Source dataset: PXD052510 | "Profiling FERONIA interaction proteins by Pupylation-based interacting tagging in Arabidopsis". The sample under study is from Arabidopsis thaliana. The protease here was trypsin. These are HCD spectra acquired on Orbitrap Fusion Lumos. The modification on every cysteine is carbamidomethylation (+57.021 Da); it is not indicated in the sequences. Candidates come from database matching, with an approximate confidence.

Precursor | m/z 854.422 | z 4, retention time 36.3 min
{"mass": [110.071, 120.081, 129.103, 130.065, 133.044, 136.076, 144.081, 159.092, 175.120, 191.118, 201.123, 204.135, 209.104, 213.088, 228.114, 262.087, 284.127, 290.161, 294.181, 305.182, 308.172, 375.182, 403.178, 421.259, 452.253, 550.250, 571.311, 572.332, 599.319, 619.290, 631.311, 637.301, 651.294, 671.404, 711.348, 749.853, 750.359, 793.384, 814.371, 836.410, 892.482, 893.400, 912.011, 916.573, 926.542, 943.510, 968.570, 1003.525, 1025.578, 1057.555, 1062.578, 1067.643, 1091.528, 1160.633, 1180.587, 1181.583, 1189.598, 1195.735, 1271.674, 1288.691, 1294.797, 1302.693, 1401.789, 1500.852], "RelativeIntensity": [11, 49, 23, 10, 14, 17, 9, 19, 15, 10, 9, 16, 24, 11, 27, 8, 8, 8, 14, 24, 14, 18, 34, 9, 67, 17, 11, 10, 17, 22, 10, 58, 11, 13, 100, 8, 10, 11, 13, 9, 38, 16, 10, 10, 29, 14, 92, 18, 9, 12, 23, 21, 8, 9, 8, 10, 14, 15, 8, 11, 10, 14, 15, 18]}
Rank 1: APDFSLFDTCFDLSNM[+15.9949]NEVKVPTVVLHFR
Match confidence: very likely, 90%
Modifications: oxidation on M16
Theoretical neutral mass: 3413.6424 Da
Cleavages seen: 12 of 28
Precursor neutral mass: 3413.659 Da
Identified fragments:
- imm H, 110.071
- imm F, 120.081
- imm C(cam), 133.044
- y1, 175.120
- b3, 284.127
- y4, 572.332
- b6, 631.311
- y5, 671.404
- b8, 893.400
- y16(2+), 943.510
- y8, 968.570
- y18(2+), 1057.555
- y9, 1067.643
- y10, 1195.735
- y11, 1294.797